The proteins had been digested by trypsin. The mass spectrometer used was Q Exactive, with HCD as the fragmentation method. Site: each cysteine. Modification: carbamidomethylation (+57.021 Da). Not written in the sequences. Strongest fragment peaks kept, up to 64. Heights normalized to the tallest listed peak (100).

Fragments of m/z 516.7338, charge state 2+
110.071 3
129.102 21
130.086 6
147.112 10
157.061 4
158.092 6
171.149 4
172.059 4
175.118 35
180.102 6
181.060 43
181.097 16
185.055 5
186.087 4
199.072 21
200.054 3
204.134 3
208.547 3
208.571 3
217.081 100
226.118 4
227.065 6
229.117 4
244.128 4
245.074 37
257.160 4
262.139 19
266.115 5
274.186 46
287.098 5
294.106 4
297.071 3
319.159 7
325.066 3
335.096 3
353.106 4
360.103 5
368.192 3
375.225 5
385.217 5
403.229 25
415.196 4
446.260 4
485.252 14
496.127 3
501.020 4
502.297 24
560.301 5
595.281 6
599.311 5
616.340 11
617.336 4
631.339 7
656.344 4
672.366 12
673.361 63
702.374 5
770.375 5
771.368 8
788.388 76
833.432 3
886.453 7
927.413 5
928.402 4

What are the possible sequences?
DEDGNVEVR
Confidence: 0.99

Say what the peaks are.
158.092 is y(1)-NH3+ | 175.118 is y(1)+ | 217.081 is a(2)+ | 227.065 is b(2)-H2O+ | 229.117 is int VE | 245.074 is b(2)+ | 257.160 is y(2)-NH3+ | 274.186 is y(2)+ | 287.098 is int DGN | 360.103 is b(3)+ | 385.217 is y(3)-H2O+ | 403.229 is y(3)+ | 502.297 is y(4)+ | 599.311 is y(5)-NH3+ | 616.340 is y(5)+ | 673.361 is y(6)+ | 770.375 is y(7)-H2O+ | 771.368 is y(7)-NH3+ | 788.388 is y(7)+